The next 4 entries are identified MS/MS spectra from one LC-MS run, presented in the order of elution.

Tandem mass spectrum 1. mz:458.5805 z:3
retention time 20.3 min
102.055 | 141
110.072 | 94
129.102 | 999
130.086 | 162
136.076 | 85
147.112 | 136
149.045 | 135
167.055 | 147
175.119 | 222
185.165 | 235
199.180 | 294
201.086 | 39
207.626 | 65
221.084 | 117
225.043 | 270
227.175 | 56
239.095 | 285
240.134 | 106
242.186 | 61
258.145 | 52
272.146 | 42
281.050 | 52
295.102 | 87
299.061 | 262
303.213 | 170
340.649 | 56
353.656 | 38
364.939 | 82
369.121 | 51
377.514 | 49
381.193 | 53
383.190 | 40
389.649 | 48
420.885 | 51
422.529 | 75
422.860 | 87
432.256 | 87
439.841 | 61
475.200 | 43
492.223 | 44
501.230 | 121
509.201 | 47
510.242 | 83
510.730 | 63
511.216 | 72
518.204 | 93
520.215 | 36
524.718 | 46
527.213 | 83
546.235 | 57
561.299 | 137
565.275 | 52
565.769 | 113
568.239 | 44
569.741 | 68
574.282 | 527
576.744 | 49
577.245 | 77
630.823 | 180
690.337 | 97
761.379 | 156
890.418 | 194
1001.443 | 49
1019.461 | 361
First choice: ILKEEAEEEKR
Assignment confidence: almost certain, 99%
Theoretical neutral mass: 1372.7198 Da
Precursor neutral mass: 1372.720 Da
Order taken from the database: none
Ion assignments: 102.055: imm(E), 175.119: y1, 199.180: a2, 207.626: y3-H2O++, 227.175: b2, 272.146: y4-H2O++, 303.213: y2, 381.193: y6++, 383.190: y9+++, 420.885: y10+++, 432.256: y3, 501.230: y8-H2O++, 561.299: y4, 565.275: y9-H2O++, 565.769: y9-NH3++, 574.282: y9++, 630.823: y10++, 690.337: y5, 761.379: y6, 890.418: y7, 1001.443: y8-H2O, 1019.461: y8

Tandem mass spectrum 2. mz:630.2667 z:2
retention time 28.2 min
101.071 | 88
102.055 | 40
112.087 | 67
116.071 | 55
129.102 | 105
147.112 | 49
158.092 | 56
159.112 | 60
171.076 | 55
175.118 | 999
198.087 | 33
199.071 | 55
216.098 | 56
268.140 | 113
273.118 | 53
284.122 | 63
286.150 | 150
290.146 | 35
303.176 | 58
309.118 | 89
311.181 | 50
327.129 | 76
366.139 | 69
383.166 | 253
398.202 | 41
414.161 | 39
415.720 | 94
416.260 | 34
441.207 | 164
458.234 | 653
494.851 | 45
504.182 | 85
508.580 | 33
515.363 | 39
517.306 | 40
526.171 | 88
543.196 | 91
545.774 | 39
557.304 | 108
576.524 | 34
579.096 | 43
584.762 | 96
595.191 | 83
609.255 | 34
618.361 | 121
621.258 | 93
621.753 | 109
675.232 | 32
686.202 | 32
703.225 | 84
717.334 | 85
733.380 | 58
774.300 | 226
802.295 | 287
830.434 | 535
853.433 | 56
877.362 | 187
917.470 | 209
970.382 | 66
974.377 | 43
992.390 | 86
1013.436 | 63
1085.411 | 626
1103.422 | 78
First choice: [Gln->pyro-Glu]-QRDC[Carbamidomethyl]C[Carbamidomethyl]VPADR
Assignment confidence: almost certain, 99%
Theoretical neutral mass: 1258.5183 Da
Precursor neutral mass: 1258.519 Da
Order taken from the database: Q1-R2, P7-A8
Ion assignments: 101.071: imm(Q), 112.087: imm(R-NH3), 158.092: y1-NH3, 175.118: y1, 268.140: b2, 273.118: y2-NH3, 284.122: internal-PAD, 290.146: y2, 366.139: b3-NH3, 383.166: b3, 441.207: y4-NH3, 458.234: y4, 526.171: b4-NH3, 543.196: b4, 557.304: y5, 621.258: precursor-H2O++, 621.753: precursor-NH3++, 675.232: a5, 686.202: b5-NH3, 703.225: b5, 717.334: y6, 774.300: a6, 802.295: b6, 877.362: y7, 970.382: b8, 974.377: y8-H2O, 992.390: y8, 1085.411: b9

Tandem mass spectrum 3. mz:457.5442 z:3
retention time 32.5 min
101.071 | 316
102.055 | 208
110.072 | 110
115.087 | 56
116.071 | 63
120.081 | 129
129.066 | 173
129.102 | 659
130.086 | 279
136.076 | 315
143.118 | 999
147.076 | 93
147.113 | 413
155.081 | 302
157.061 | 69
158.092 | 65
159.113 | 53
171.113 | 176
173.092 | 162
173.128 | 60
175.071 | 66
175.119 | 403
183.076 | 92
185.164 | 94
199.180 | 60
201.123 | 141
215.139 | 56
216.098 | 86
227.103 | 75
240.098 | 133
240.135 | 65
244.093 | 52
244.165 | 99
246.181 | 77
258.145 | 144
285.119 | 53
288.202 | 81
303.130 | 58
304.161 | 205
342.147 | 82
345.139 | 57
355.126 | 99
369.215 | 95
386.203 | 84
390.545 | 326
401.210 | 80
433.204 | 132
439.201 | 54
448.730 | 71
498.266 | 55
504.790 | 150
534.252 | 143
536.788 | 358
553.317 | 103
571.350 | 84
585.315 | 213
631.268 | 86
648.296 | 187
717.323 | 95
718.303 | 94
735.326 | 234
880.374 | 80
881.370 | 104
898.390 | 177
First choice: GISSQYSNTEER
Assignment confidence: almost certain, 99%
Theoretical neutral mass: 1369.6110 Da
Precursor neutral mass: 1369.611 Da
Order taken from the database: G1-I2, S4-Q5
Ion assignments: 101.071: imm(Q), 102.055: imm(E), 136.076: imm(Y), 143.118: a2, 158.092: y1-NH3, 171.113: b2, 175.119: y1, 240.135: b3-H2O, 258.145: b3, 285.119: internal-SSQ-H2O, 303.130: internal-SSQ, 304.161: y2, 345.139: internal-NTE, 433.204: y3, 534.252: y4, 631.268: y5-NH3, 648.296: y5, 718.303: y6-NH3, 735.326: y6, 880.374: y7-H2O, 881.370: y7-NH3, 898.390: y7

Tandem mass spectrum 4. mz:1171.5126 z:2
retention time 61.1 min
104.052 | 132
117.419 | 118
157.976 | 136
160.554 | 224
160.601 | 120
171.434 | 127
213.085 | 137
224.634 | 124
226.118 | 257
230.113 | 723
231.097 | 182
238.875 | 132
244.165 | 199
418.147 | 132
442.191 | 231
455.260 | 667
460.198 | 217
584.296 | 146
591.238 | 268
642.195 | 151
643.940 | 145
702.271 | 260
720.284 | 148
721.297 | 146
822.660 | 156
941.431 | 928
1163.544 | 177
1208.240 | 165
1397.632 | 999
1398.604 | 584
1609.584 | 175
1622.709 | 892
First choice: TQTEMEPQPETEPEMEPNPK
Assignment confidence: highly likely, 90%
Theoretical neutral mass: 2341.0090 Da
Precursor neutral mass: 2341.011 Da
Order taken from the database: T1-Q2, T3-E4, P7-Q8, P9-E12, P13-M15, P17-N18, P19-K20
Ion assignments: 104.052: imm(M), 213.085: b2-NH3, 226.118: internal-PQ, 230.113: b2, 231.097: internal-TE, 244.165: y2, 442.191: b4-H2O, 455.260: y4, 460.198: b4, 584.296: y5, 591.238: b5, 702.271: b6-H2O, 720.284: b6, 941.431: y8, 1397.632: y12, 1622.709: y14

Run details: The sample was obtained from Homo sapiens. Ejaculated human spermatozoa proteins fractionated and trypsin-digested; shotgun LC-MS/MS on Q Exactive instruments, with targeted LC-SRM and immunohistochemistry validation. Recorded for this sample: material: ejaculated spermatozoa. Enzyme used for proteolysis: trypsin. The fragments were produced by HCD.